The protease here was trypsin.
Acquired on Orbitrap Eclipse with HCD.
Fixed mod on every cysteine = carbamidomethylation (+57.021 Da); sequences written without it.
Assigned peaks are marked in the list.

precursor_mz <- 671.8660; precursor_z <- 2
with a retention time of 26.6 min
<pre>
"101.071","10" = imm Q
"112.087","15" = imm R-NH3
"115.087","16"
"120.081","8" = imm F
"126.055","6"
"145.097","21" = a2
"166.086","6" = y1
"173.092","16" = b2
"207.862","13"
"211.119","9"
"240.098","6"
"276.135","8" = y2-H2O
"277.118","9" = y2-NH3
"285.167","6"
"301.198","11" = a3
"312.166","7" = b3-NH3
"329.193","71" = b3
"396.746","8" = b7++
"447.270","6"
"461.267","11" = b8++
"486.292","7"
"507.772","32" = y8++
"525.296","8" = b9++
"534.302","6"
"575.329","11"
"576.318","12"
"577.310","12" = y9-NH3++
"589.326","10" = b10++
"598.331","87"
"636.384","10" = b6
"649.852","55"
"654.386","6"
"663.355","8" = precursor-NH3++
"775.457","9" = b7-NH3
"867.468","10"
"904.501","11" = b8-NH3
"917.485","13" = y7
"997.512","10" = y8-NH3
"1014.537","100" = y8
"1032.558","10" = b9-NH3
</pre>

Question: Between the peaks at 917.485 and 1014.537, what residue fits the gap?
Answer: Spacing 97.052 -> proline (P), residue mass 97.053.

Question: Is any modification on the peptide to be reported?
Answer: No, none to report.

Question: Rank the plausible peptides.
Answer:
1. TARPPLREQQF	very high

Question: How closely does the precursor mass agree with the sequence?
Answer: The deviation from the calculated m/z of 671.8649 is +1.6 ppm.

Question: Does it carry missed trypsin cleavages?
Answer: 1 skipped, after R7.